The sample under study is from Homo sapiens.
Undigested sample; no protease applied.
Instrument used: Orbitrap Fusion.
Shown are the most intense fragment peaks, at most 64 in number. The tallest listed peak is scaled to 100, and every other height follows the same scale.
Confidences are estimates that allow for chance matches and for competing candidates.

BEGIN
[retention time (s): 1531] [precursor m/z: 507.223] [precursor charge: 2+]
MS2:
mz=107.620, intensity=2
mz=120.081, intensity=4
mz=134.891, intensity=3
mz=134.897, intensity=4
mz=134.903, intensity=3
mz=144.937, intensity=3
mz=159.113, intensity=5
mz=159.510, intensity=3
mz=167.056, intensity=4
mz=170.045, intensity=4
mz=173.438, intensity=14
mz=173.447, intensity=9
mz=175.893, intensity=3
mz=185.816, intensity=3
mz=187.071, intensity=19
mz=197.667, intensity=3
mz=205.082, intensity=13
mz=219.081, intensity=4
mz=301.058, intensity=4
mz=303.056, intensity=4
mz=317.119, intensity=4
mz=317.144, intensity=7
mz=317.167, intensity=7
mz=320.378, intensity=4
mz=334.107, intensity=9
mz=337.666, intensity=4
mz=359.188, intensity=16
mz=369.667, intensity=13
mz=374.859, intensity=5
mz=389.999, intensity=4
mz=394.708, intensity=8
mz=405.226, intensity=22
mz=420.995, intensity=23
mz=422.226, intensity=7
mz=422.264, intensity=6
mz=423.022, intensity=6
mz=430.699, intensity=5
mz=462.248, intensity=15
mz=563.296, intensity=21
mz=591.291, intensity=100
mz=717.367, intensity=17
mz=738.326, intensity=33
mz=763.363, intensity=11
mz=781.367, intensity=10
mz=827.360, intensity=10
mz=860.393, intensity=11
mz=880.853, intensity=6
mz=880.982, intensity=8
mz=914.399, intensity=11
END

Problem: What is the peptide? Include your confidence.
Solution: RTFGEM[+15.9949]ADA 0.99

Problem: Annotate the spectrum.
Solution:
immonium F: 120.081
y2-H2O: 187.071
y2: 205.082
int M[+15.9949]A: 219.081
int GEM[+15.9949]: 334.107
b6++: 369.667
b3: 405.226
b4: 462.248
a5: 563.296
b5: 591.291
b6: 738.326
b8-CH4SO: 860.393

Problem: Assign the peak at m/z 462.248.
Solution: The peak at m/z 462.248 is assigned to b4, which represents the first 4 residues (RTFG), charge 1+.